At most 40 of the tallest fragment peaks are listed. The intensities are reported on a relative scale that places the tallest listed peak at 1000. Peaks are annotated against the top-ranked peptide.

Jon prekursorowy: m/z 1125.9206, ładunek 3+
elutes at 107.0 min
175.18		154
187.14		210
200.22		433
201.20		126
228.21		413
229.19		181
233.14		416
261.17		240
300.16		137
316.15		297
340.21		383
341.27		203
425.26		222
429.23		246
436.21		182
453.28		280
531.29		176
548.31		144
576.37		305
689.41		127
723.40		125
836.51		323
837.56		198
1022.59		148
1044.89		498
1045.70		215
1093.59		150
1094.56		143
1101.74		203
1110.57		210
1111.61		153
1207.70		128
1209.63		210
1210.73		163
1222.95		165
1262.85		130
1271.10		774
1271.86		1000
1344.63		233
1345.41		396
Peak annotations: 175.18 (y1) | 1022.59 (y9) | 1093.59 (y10) | 1044.89 (y19++) | 1344.63 (y25++) | 261.17 (b2) | 576.37 (b5) | 689.41 (b6) | 300.16 (b3-H2O) | 429.23 (b4-H2O) | 233.14 (a2) | 548.31 (a5) | 836.51 (y7 or b7) | 1271.10 (y24++ or b24++)
Suggested sequence: FIGEEIFPGGQLPAVEDIEKLAADSGFKLER
Confidence in the match: high
Modifications: none
Calculated monoisotopic mass: 3374.7398 Da
Precursor error: +0.0 ppm
Explained intensity: 37%
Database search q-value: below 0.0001
Precursor neutral mass: 3374.740 Da
Order not fixed by the main ion series: F1-I2, G3-E5, F7-L12, P13-L21, A23-E30

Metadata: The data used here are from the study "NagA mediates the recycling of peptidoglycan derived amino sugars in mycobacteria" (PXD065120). The sample material stems from Mycolicibacterium smegmatis. Experimental condition: material: whole cells; medium: Middlebrook 7H9; time: mid-exponential phase (OD600 0.8); genotype: wild type. Protein cleavage by trypsin. Acquisition was done on Orbitrap Fusion. Fragment masses are of low resolution, good to about 0.5 m/z.